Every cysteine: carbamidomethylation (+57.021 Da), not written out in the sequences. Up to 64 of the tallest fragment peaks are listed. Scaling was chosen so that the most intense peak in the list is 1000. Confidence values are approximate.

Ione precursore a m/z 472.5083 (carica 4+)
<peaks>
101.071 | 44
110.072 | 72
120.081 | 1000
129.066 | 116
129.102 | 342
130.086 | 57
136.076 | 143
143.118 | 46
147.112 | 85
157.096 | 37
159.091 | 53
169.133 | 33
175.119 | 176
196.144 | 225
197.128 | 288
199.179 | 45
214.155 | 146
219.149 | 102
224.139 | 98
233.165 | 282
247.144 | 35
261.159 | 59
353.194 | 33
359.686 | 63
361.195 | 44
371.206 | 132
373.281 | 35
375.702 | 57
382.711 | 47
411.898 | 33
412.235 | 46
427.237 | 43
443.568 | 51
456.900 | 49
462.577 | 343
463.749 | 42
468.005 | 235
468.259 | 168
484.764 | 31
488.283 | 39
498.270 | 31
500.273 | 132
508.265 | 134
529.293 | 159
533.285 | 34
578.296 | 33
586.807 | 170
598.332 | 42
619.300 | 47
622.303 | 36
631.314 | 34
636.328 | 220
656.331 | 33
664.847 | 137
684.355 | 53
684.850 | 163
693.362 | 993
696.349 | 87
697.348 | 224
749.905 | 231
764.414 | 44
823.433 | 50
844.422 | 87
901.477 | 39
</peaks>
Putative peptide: QIFLGGVDRHKQFWR
Probability: 0.99
Could also be: none
PTMs: none; Formula: C88H131N27O20; Intensity explained: 74%; Protein match: ADP/ATP translocase 1 (Slc25a4, P48962); Stretches of unproven order: Q1-I2, G6-V7
Peak labels: [(175.119, "y1"), (361.195, "y2"), (508.265, "y3"), (636.328, "y4"), (764.414, "y5"), (382.711, "y5++"), (901.477, "y6"), (529.293, "y7++"), (353.194, "y7+++"), (586.807, "y8++"), (664.847, "y10++"), (443.568, "y10+++"), (693.362, "y11++"), (462.577, "y11+++"), (749.905, "y12++"), (500.273, "y12+++"), (823.433, "y13++"), (619.300, "y4-NH3"), (578.296, "y8-NH3++"), (656.331, "y10-NH3++"), (684.355, "y11-H2O++"), (684.850, "y11-NH3++"), (224.139, "b2-H2O"), (371.206, "b3-H2O"), (598.332, "b6-H2O"), (484.764, "b9-H2O++"), (101.071, "a1"), (214.155, "a2"), (468.005, "parent-H2O++++"), (468.259, "parent-NH3++++"), (129.102, "internal-GV-CO"), (157.096, "internal-GV"), (233.165, "internal-IF-CO"), (261.159, "internal-IF"), (110.072, "immonium H"), (120.081, "immonium F"), (159.091, "immonium W")]

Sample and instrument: Source organism: Mus musculus. Sample conditions: genotype: wild type; material: heart; extract: integral membrane fraction (carbonate-extracted); time: adult. Protease: trypsin.